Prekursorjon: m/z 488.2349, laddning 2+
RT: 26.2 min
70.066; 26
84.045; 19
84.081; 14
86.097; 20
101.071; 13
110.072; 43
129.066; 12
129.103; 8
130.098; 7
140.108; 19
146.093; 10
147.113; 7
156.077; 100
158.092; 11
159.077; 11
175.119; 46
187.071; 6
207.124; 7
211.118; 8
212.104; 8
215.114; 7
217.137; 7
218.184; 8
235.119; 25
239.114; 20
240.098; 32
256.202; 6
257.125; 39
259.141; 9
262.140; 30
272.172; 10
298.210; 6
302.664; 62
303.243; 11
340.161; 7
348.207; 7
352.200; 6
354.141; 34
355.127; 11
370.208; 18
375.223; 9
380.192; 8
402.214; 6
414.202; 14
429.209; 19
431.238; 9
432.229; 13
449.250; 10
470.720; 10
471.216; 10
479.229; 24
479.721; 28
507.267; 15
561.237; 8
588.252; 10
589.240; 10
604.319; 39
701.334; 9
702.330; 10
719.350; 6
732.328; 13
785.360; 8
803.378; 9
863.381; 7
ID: QQDPHLTH
Assignment confidence: 0.99
PTMs: none | Theoretical neutral mass: 974.4570 Da | Error: -1.8 ppm | Residues whose order the peaks leave open: none
What each peak is:
70.066 Imm-P
84.045 Imm-Q-NH3
86.097 Imm-L/I
101.071 a1
110.072 Imm-H
156.077 y1
207.124 PH-CO internal
235.119 PH internal
239.114 b2-H2O
240.098 b2-NH3
257.125 b2
302.664 y5²⁺
352.200 y3-H2O
354.141 b3-H2O
355.127 b3-NH3
370.208 y3
449.250 PHLT internal
479.229 p-H2O²⁺
479.721 p-NH3²⁺
507.267 y4
588.252 b5-H2O
589.240 b5-NH3
604.319 y5
701.334 b6-H2O
719.350 b6

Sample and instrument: The sample was taken from Homo sapiens. Experimental condition: strain: U2OS; material: cells (histone gel bands from total extract). Enzymatic digestion was performed using trypsin. Recorded with HCD fragmentation (instrument: Q Exactive HF).